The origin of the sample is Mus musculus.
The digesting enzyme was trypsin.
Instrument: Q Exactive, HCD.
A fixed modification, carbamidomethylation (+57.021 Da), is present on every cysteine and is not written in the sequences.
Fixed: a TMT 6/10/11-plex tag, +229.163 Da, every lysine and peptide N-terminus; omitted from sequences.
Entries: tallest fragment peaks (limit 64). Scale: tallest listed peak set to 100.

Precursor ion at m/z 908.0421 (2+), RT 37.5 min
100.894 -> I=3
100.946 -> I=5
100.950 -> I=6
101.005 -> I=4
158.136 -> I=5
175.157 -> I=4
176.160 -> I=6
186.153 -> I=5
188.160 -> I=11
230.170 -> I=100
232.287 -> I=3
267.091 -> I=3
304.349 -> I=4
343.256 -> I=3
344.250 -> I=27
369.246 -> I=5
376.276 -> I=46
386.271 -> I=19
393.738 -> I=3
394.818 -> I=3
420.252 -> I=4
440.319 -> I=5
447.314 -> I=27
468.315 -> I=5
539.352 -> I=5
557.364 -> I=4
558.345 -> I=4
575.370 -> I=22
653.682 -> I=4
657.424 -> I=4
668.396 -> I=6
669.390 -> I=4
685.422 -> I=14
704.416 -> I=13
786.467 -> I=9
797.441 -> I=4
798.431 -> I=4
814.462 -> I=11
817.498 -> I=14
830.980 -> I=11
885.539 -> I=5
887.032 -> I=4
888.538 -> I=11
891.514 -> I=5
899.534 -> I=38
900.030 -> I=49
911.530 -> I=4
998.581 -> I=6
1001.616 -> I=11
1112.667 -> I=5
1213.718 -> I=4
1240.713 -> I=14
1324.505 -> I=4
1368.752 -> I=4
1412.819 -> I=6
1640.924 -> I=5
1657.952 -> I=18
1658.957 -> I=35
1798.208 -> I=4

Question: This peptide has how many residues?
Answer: Residue count: 12.

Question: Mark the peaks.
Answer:
* 230.170 = cleaved tag
* 376.276 = y(1)
* 386.271 = b(1)
* 447.314 = y(2)
* 468.315 = b(2)-NH3
* 539.352 = b(3)-NH3
* 557.364 = y(3)-H2O
* 558.345 = y(3)-NH3
* 575.370 = y(3)
* 657.424 = a(4)
* 668.396 = b(4)-NH3
* 685.422 = b(4)
* 704.416 = y(4)
* 786.467 = a(5)
* 797.441 = b(5)-NH3
* 814.462 = b(5)
* 817.498 = y(5)
* 888.538 = y(6)
* 899.534 = p-NH3++
* 900.030 = p-NH3++ 13C
* 998.581 = b(7)
* 1001.616 = y(7)
* 1240.713 = b(9)
* 1368.752 = b(10)

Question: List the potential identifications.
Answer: RVAEELALEQAK (99%)

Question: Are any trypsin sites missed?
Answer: 1; cleavage was missed after R1.

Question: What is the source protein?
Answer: MICOS complex subunit Mic19 (Chchd3, Q9CRB9), residues 65 to 76.

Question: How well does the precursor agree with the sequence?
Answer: Since the calculated m/z is 908.0406, the error works out to +1.6 ppm.